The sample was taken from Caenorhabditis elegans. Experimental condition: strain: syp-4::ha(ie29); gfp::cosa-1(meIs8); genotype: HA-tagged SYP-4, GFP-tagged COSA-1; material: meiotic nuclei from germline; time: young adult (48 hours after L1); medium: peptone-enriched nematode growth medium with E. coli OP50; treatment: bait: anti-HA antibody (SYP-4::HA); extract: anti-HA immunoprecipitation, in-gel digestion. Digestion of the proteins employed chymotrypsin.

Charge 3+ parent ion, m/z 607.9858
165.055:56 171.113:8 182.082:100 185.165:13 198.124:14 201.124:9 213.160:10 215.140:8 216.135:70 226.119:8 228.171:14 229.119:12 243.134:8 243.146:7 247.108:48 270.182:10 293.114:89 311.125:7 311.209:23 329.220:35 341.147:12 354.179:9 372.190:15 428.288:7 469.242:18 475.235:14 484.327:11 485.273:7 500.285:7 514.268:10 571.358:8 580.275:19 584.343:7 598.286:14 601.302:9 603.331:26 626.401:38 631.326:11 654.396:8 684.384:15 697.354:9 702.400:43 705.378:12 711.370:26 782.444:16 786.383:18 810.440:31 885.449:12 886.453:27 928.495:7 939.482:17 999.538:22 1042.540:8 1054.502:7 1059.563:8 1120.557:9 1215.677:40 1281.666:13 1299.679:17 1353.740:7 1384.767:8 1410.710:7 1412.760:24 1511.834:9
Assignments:
182.082,y1 +Y
311.125,y2 +E
1120.557,y9
228.171,b2 +VK
484.327,b4 +KQ
571.358,b5 +S
702.400,b6 +M
928.495,b8 +PE
1042.540,b9 +N
1299.679,b11 +KE
1412.760,b12 +L
1511.834,b13 +V
293.114,y2-H2O
684.384,b6-H2O
1281.666,b11-H2O
1384.767,a12
341.147,int. PEN
354.179,int. ENK-H2O
372.190,int. ENK
469.242,int. PENK
475.235,int. KQSM
485.273,int. NKEL
598.286,int. PENKE
711.370,int. PENKEL
ID: VKKQSMPENKELVEY
Assignment confidence: very high, 99%
Not ruled out: none in contention
Mods: none
Precursor mass error: +0.7 ppm
Backbone bonds with an ion: 10 of 14
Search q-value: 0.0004
Protein match: Proteasome activator complex subunit 3 (psme-3, Q95PZ7)
Residues: 2-16
Species: Caenorhabditis elegans
Residues the ladder does not order: V1-K2, K3-Q4, P7-E8, K10-E11